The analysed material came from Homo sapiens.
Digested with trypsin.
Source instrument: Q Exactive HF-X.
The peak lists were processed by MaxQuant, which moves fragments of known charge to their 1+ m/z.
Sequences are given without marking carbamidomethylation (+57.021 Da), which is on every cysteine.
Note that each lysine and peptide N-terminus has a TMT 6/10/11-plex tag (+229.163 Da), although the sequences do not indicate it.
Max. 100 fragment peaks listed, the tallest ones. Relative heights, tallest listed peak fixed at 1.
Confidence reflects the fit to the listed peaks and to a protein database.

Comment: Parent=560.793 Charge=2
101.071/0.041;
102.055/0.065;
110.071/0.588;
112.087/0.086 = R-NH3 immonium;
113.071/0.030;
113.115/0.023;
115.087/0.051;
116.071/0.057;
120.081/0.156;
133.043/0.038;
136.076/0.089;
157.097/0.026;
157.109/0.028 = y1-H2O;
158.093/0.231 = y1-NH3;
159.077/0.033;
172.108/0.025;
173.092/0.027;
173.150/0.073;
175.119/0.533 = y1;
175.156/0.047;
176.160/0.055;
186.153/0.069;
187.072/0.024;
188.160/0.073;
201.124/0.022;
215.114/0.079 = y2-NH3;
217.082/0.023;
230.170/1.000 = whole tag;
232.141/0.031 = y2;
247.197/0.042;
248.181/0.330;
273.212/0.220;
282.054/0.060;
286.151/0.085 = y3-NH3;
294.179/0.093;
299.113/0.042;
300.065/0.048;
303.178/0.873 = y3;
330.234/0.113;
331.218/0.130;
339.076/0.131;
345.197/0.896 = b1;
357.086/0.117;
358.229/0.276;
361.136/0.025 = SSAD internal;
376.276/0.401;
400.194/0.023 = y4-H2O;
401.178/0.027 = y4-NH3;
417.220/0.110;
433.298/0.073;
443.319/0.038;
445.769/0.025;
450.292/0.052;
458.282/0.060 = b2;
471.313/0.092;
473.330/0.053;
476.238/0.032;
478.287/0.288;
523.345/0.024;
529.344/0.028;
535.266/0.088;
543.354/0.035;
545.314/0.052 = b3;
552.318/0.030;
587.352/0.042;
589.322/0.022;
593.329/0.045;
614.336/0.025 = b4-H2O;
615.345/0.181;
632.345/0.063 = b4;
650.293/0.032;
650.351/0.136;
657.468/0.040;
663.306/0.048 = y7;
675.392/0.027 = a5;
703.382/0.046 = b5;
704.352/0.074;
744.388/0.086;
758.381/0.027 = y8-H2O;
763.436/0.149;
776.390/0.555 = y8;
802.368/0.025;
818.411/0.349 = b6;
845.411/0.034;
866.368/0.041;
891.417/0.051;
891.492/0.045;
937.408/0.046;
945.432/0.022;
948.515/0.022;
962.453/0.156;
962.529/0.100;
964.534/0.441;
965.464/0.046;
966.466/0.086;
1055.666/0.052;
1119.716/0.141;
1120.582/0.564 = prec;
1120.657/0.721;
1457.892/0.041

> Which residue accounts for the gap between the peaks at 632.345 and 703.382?
For a gap of 71.037, the match is alanine (A), with residue mass 71.037.

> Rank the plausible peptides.
N(deam)LSSADAGR - 0.99